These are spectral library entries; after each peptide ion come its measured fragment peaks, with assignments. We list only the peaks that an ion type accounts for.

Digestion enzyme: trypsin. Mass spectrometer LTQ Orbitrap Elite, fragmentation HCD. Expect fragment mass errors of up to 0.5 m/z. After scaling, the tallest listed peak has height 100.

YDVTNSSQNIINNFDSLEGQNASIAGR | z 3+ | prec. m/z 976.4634
m/z:175.2 | intensity:7.27 | ann:y1;
m/z:232.2 | intensity:31.98 | ann:y2;
m/z:279.1 | intensity:12.85 | ann:b2;
m/z:303.2 | intensity:53.86 | ann:y3;
m/z:378.2 | intensity:10.91 | ann:b3;
m/z:416.3 | intensity:18.21 | ann:y4;
m/z:417.2 | intensity:6.84 | ann:y4 isotope;
m/z:461.3 | intensity:6.21 | ann:b4-H2O;
m/z:479.3 | intensity:9.08 | ann:b4;
m/z:503.3 | intensity:40.58 | ann:y5;
m/z:504.3 | intensity:8.75 | ann:y5 isotope;
m/z:558.4 | intensity:6.26 | ann:y11++;
m/z:574.4 | intensity:20.48 | ann:y6;
m/z:593.3 | intensity:7.87 | ann:b5;
m/z:680.4 | intensity:7.66 | ann:b6;
m/z:688.5 | intensity:36.91 | ann:y7;
m/z:689.5 | intensity:15.03 | ann:y7 isotope;
m/z:732.6 | intensity:12.05 | ann:b13++;
m/z:816.5 | intensity:21.70 | ann:y8;
m/z:817.5 | intensity:7.73 | ann:y8 isotope;
m/z:856.5 | intensity:9.01 | ann:y9-NH3;
m/z:873.5 | intensity:100.00 | ann:y9;
m/z:874.5 | intensity:46.66 | ann:y9 isotope;
m/z:877.4 | intensity:6.07 | ann:b8-H2O;
m/z:895.6 | intensity:9.38 | ann:b8;
m/z:903.7 | intensity:7.97 | ann:y17++;
m/z:985.5 | intensity:8.15 | ann:y10-NH3;
m/z:992.5 | intensity:7.43 | ann:b9-NH3;
m/z:1002.6 | intensity:79.15 | ann:y10;
m/z:1003.6 | intensity:40.65 | ann:y10 isotope;
m/z:1009.5 | intensity:12.47 | ann:b9;
m/z:1010.5 | intensity:8.14 | ann:b9 isotope;
m/z:1105.5 | intensity:13.61 | ann:b10-NH3;
m/z:1106.5 | intensity:7.08 | ann:b10-NH3 isotope;
m/z:1115.7 | intensity:18.44 | ann:y11;
m/z:1116.7 | intensity:12.56 | ann:y11 isotope;
m/z:1122.6 | intensity:29.27 | ann:b10;
m/z:1123.6 | intensity:18.87 | ann:b10 isotope;
m/z:1202.7 | intensity:23.69 | ann:y12;
m/z:1203.7 | intensity:17.38 | ann:y12 isotope;
m/z:1218.7 | intensity:10.65 | ann:b11-NH3;
m/z:1235.6 | intensity:13.13 | ann:b11;
m/z:1236.7 | intensity:9.89 | ann:b11 isotope;
m/z:1317.7 | intensity:34.38 | ann:y13;
m/z:1318.7 | intensity:23.13 | ann:y13 isotope;
m/z:1464.8 | intensity:10.57 | ann:y14;
m/z:1465.8 | intensity:7.01 | ann:y14 isotope;
m/z:1692.9 | intensity:8.04 | ann:y16;
m/z:1693.9 | intensity:6.05 | ann:y16 isotope
Conf.: very high

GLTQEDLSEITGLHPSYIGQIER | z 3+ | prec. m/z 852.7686
m/z:171.1 | intensity:9.33 | ann:b2;
m/z:600.3 | intensity:8.57 | ann:y10++;
m/z:685.5 | intensity:16.54 | ann:y12++;
m/z:736.3 | intensity:28.22 | ann:y13++;
m/z:792.7 | intensity:18.88 | ann:y14++;
m/z:796.4 | intensity:8.98 | ann:b15++ or y21+++;
m/z:847.1 | intensity:36.40 | ann:parent-H2O+++;
m/z:857.2 | intensity:35.25 | ann:y15++;
m/z:900.7 | intensity:79.93 | ann:y16++;
m/z:957.3 | intensity:37.43 | ann:y17++;
m/z:1014.9 | intensity:77.34 | ann:y18++;
m/z:1062.6 | intensity:39.55 | ann:y9;
m/z:1063.6 | intensity:25.71 | ann:y9 isotope;
m/z:1079.4 | intensity:100.00 | ann:y19++;
m/z:1143.5 | intensity:10.35 | ann:y20++;
m/z:1193.9 | intensity:21.13 | ann:y21++;
m/z:1199.7 | intensity:14.69 | ann:y10;
m/z:1200.6 | intensity:12.66 | ann:y10 isotope
Conf.: very high

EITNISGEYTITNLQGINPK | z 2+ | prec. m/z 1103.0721
m/z:244.2 | intensity:38.01 | ann:y2;
m/z:358.1 | intensity:83.25 | ann:y3;
m/z:359.1 | intensity:26.73 | ann:y3 isotope;
m/z:440.2 | intensity:48.12 | ann:b4-H2O;
m/z:458.2 | intensity:39.99 | ann:b4;
m/z:528.2 | intensity:83.35 | ann:y5;
m/z:529.3 | intensity:28.27 | ann:y5 isotope;
m/z:554.1 | intensity:29.27 | ann:b5-NH3;
m/z:571.2 | intensity:43.26 | ann:b5;
m/z:640.4 | intensity:38.53 | ann:b6-H2O;
m/z:656.4 | intensity:49.37 | ann:y6;
m/z:715.4 | intensity:46.80 | ann:b7;
m/z:826.4 | intensity:30.20 | ann:b8-H2O;
m/z:827.4 | intensity:35.11 | ann:b8-NH3;
m/z:844.4 | intensity:32.45 | ann:b8;
m/z:865.4 | intensity:28.20 | ann:y8-H2O or y16-H2O++;
m/z:883.7 | intensity:37.55 | ann:y8;
m/z:984.6 | intensity:79.20 | ann:y9;
m/z:985.6 | intensity:47.68 | ann:y9 isotope;
m/z:1097.7 | intensity:36.82 | ann:y10;
m/z:1198.7 | intensity:54.05 | ann:y11;
m/z:1361.8 | intensity:100.00 | ann:y12;
m/z:1362.7 | intensity:33.37 | ann:y12 isotope;
m/z:1490.7 | intensity:30.81 | ann:y13;
m/z:1547.9 | intensity:45.26 | ann:y14;
m/z:1548.9 | intensity:49.27 | ann:y14 isotope;
m/z:1634.9 | intensity:60.64 | ann:y15;
m/z:1635.9 | intensity:65.92 | ann:y15 isotope
Conf.: very high

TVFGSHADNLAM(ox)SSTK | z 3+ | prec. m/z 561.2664
m/z:147.1 | intensity:3.38 | ann:y1;
m/z:173.1 | intensity:64.89 | ann:a2;
m/z:201.1 | intensity:17.66 | ann:b2;
m/z:248.1 | intensity:2.63 | ann:y2;
m/z:422.2 | intensity:8.86 | ann:y4;
m/z:569.3 | intensity:2.49 | ann:y5;
m/z:596.0 | intensity:8.39 | ann:y11++;
m/z:639.5 | intensity:4.50 | ann:y12++;
m/z:640.4 | intensity:6.11 | ann:y6;
m/z:668.0 | intensity:11.04 | ann:y13++;
m/z:709.2 | intensity:26.56 | ann:b14-H2O++ or b14-NH3++;
m/z:732.7 | intensity:11.67 | ann:y14-H2O++ or y14-NH3++;
m/z:741.6 | intensity:100.00 | ann:y14++;
m/z:791.1 | intensity:4.22 | ann:y15++;
m/z:982.5 | intensity:4.93 | ann:y9;
m/z:1053.5 | intensity:4.51 | ann:y10
Conf.: very high

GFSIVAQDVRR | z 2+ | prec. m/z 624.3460
m/z:120.1 | intensity:13.13 | ann:F immonium;
m/z:175.1 | intensity:64.46 | ann:y1;
m/z:177.0 | intensity:26.56 | ann:a2;
m/z:205.1 | intensity:16.99 | ann:b2;
m/z:274.0 | intensity:35.27 | ann:b3-H2O;
m/z:292.1 | intensity:39.43 | ann:b3;
m/z:377.2 | intensity:12.84 | ann:a4;
m/z:387.2 | intensity:43.42 | ann:b4-H2O;
m/z:388.3 | intensity:11.11 | ann:b4-H2O isotope;
m/z:405.1 | intensity:32.00 | ann:b4;
m/z:422.3 | intensity:11.31 | ann:y7++;
m/z:430.3 | intensity:63.76 | ann:y3;
m/z:486.4 | intensity:16.24 | ann:b5-H2O;
m/z:504.4 | intensity:19.01 | ann:b5;
m/z:522.4 | intensity:46.58 | ann:y9++;
m/z:615.6 | intensity:100.00 | ann:parent-H2O++;
m/z:656.4 | intensity:22.95 | ann:y5-NH3;
m/z:673.4 | intensity:12.32 | ann:y5;
m/z:744.5 | intensity:24.14 | ann:y6;
m/z:843.5 | intensity:30.76 | ann:y7;
m/z:844.4 | intensity:12.27 | ann:y7 isotope;
m/z:917.5 | intensity:11.18 | ann:b9;
m/z:1026.6 | intensity:13.37 | ann:y9-NH3;
m/z:1073.7 | intensity:35.17 | ann:b10;
m/z:1074.7 | intensity:14.77 | ann:b10 isotope
Conf.: very high

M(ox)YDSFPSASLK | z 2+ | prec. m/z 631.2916
m/z:120.1 | intensity:25.38 | ann:F immonium;
m/z:129.2 | intensity:49.29 | ann:y1-H2O;
m/z:136.0 | intensity:83.14 | ann:Y immonium;
m/z:147.1 | intensity:38.37 | ann:y1;
m/z:283.1 | intensity:98.13 | ann:a2;
m/z:311.1 | intensity:38.72 | ann:b2;
m/z:426.1 | intensity:37.99 | ann:b3;
m/z:505.3 | intensity:29.45 | ann:y5;
m/z:513.2 | intensity:26.69 | ann:b4;
m/z:557.9 | intensity:21.94 | ann:y10++;
m/z:602.4 | intensity:100.00 | ann:y6;
m/z:603.4 | intensity:47.46 | ann:y6 isotope;
m/z:622.3 | intensity:84.16 | ann:parent-H2O++;
m/z:749.5 | intensity:41.75 | ann:y7;
m/z:836.5 | intensity:48.00 | ann:y8;
m/z:951.6 | intensity:84.21 | ann:y9;
m/z:952.5 | intensity:59.48 | ann:y9 isotope;
m/z:1114.5 | intensity:22.86 | ann:y10
Conf.: very high